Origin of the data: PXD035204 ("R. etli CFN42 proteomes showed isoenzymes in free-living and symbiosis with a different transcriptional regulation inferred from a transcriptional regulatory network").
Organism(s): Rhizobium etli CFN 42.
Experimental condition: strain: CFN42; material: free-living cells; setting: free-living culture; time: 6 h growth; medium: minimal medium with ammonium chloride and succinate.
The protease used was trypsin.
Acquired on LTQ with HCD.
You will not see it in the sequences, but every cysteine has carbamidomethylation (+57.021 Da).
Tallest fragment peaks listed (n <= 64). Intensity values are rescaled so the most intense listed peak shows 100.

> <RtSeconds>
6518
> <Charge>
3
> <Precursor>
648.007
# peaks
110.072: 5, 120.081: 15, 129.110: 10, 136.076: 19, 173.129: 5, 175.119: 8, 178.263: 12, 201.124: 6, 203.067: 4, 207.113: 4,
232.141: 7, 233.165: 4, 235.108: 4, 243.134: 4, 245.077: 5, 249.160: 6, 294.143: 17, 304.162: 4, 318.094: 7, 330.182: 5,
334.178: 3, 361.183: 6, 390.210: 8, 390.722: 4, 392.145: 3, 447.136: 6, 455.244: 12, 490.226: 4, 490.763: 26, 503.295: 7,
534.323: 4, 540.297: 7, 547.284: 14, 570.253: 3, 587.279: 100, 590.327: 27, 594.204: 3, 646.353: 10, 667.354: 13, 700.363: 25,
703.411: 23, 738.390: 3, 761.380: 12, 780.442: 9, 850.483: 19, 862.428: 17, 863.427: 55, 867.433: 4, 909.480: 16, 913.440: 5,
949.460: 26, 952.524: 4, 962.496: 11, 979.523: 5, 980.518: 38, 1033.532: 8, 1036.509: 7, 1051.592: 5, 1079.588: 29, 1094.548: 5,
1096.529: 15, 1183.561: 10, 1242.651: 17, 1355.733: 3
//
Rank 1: GAGRPVEIEAVYIPEEGR - near certain
PTMs: none
Calculated monoisotopic mass: 1940.9956 Da
Backbone bonds with an ion: 11 of 17
Annotation: 587.28 = y5, 863.43 = y7, 980.52 = b10, 1079.59 = b11, 490.76 = b10^2, 700.36 = y6, 136.08 = Imm-Y, 294.14 = y5^2, 1242.65 = b12, 909.48 = b9, 667.35 = b7, 455.24 = b9^2, 962.50 = y8, 780.44 = b8, 175.12 = y1, 1033.53 = y9, 540.30 = b11^2, 232.14 = y2, 361.18 = y3, 1051.59 = a11, 390.72 = b8^2, 490.23 = y4, 243.13 = int EI, 952.52 = a10, 570.25 = y5-17, 1355.73 = b13, 334.18 = b7^2
Likely also present: SDDEFLSLSQR (2+), giving 203.07 = b2, 318.09 = b3, 390.21 = y3, 447.14 = b4, 503.30 = y4, 590.33 = y5, 594.20 = b5, 703.41 = y6, 850.48 = y7, 979.52 = y8, 1094.55 = y9